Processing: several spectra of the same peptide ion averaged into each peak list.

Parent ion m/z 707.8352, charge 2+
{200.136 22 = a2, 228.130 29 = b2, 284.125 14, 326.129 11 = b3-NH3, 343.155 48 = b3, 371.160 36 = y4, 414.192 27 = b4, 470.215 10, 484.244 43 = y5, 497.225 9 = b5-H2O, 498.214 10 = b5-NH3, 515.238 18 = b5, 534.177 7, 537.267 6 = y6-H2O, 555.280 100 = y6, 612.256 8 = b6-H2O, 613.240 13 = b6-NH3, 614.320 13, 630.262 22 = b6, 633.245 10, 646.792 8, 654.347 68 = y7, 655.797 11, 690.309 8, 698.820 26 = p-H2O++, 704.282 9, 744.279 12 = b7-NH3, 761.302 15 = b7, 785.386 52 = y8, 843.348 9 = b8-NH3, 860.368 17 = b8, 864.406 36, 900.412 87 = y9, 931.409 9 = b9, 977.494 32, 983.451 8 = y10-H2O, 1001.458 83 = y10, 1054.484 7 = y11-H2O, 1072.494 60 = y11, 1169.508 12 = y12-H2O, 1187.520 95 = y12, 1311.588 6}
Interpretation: NLDATDMVALSGAH [99%]
Elemental formula: C58H95N17O22S | Bonds covered: 9 of 13 | Taxon: Zea mays

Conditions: Sample species: Zea mays. For these spectra the fragmentation method was CID.